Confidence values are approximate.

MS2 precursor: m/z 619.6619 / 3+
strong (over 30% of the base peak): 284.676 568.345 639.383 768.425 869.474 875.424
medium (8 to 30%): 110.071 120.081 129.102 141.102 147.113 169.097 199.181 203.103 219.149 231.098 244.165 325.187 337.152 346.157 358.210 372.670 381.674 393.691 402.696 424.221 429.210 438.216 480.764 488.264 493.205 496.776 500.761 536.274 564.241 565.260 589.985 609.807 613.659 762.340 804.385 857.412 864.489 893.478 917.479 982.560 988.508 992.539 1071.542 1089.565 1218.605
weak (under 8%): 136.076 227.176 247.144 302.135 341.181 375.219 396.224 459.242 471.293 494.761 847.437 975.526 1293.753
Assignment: APEEHPTLLTEAPLNPK (confidence 99%)
Mods: none; Molecular formula: C83H133N21O27; Calculated mass: 1855.9680 Da; Precursor mass error: -2.2 ppm; Backbone bonds with an ion: 13 of 16; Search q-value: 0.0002; Observed mass: 1855.964 Da; Cleavage: one end was not made by the enzyme
Annotation: 147.113 y1, 244.165 y2, 358.210 y3, 471.293 y4, 568.345 y5, 284.676 y5^2, 639.383 y6, 768.425 y7, 869.474 y8, 982.560 y9, 1293.753 y12, 893.478 y16^2, 169.097 b2, 564.241 b5, 762.340 b7, 381.674 b7^2, 875.424 b8, 438.216 b8^2, 988.508 b9, 494.761 b9^2, 1089.565 b10, 1218.605 b11, 609.807 b11^2, 129.102 y1-H2O, 341.181 y3-NH3, 372.670 b7-H2O^2, 857.412 b8-H2O, 429.210 b8-H2O^2, 1071.542 b10-H2O, 536.274 b10-H2O^2, 141.102 a2, 847.437 a8, 613.659 p-H2O^3, 199.181 internal LL-CO, 203.103 internal TE-CO, 227.176 internal LL, 231.098 internal TE, 302.135 internal TEA, 325.187 internal PLN, 396.224 internal APLN, 493.205 internal PEEH, 110.071 immonium H

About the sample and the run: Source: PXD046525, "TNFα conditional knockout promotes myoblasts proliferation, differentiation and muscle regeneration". The sample was obtained from Mus musculus. Conditions of this sample: material: primary myoblasts; genotype: floxed control (Tnf flox); time: 2 days differentiation; extract: cytoplasmic protein fraction. Digestion was done with trypsin. Tandem mass spectra were obtained on Orbitrap Exploris 480 by means of HCD fragmentation.